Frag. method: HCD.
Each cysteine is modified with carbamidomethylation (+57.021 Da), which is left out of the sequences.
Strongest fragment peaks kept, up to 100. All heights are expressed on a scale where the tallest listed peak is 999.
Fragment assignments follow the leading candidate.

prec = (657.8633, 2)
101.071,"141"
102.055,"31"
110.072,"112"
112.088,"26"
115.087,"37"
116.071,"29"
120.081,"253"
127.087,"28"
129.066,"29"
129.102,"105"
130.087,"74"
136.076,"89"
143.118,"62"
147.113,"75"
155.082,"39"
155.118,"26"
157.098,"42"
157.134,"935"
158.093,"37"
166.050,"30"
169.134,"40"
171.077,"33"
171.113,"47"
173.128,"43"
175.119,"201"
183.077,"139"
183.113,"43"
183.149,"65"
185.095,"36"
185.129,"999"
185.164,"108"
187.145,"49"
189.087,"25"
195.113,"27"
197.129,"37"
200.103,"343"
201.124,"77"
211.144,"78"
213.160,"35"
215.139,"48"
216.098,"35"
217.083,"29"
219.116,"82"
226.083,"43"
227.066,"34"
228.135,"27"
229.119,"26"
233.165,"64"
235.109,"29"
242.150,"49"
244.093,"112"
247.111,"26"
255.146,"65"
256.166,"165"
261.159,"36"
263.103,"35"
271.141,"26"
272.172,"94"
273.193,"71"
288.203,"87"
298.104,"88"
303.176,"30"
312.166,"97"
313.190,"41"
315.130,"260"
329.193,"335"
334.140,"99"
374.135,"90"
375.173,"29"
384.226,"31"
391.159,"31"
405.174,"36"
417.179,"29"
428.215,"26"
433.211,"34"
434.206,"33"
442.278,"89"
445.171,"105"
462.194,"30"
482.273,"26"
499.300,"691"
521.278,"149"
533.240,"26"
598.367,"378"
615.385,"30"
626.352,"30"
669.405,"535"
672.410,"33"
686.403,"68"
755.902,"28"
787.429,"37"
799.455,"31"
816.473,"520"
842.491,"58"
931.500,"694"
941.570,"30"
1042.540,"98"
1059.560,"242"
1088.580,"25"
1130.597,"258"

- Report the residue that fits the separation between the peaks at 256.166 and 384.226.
  That is a gap of 128.060, so it matches glutamine (Q) (residue mass 128.059).

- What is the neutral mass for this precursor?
  It comes to 1313.712 Da, via (m/z − 1.00728) × 2.

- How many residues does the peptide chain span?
  The peptide is 13 residues long.

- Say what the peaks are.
  175.119 (y1); 272.172 (y2); 329.193 (y3); 442.278 (y4); 499.300 (y5); 598.367 (y6); 669.405 (y7); 816.473 (y8); 931.500 (y9); 1059.560 (y10); 1130.597 (y11); 185.129 (b2); 256.166 (b3); 384.226 (b4); 158.093 (y1-NH3); 255.146 (y2-NH3); 312.166 (y3-NH3); 482.273 (y5-NH3); 1042.540 (y10-NH3); 521.278 (y10-H2O^2+); 157.134 (a2); 127.087 (internal GP-CO); 129.102 (internal VG-CO); 143.118 (internal AV-CO); 155.082 (internal GP); 157.098 (internal VG); 171.113 (internal AV); 200.103 (internal AQ); 216.098 (internal QD-CO); 228.135 (internal AVG); 235.109 (internal DF-CO); 244.093 (internal QD); 263.103 (internal DF); 313.190 (internal LAQ); 315.130 (internal AQD); 334.140 (internal DFA); 391.159 (internal QDF); 428.215 (internal LAQD); 433.211 (internal DFAV); 101.071 (Imm-Q); 112.088 (Imm-R-NH3); 120.081 (Imm-F)

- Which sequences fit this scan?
  ALAQDFAVGLGPR
Match confidence: 99%

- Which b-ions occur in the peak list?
  b2, b3 and b4.

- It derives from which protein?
  Carnitine O-palmitoyltransferase 1, liver isoform (CPT1A, P50416), residues 204 to 216.